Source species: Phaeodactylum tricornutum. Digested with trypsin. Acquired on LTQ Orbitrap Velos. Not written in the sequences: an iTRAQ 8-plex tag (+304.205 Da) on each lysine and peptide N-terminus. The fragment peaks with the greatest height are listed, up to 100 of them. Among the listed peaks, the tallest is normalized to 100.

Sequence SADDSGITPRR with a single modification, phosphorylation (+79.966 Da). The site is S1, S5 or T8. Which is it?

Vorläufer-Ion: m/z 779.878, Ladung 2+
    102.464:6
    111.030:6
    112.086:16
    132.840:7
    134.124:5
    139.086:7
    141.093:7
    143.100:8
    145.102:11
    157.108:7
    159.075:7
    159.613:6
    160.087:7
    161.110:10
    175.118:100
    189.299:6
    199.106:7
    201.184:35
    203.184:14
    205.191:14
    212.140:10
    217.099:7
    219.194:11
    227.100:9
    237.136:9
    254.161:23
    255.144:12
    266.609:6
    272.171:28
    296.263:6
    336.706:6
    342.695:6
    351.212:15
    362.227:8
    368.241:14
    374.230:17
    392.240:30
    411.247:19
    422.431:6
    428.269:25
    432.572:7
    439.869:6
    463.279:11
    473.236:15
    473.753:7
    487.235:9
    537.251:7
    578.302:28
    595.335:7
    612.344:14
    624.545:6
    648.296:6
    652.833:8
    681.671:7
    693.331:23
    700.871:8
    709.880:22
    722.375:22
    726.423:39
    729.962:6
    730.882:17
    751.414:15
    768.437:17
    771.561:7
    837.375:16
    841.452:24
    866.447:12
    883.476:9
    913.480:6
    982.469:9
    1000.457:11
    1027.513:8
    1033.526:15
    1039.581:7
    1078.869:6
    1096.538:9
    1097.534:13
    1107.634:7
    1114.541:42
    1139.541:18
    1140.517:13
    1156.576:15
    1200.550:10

Agreement with y(5) at 722.375 and b(6) at 837.375 is found for T8 but not for S5. Looking at b(1) at 392.240, b(3) at 578.302 and b(4) at 693.331, the match is with T8, not with S1. The modification lies on T8, hence SADDSGIT(+79.97)PRR.

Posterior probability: 0.95
Fragment matches: 112.086 imm(R-NH3) | 157.108 y(1)-H2O | 175.118 y(1) | 392.240 b(1) | 411.247 y(3)-NH3 | 428.269 y(3) | 463.279 b(2) | 578.302 b(3) | 693.331 b(4) | 722.375 y(5) | 730.882 p-H3PO4^2 | 768.437 y(7)-H3PO4 | 837.375 b(6) | 883.476 y(8)-H3PO4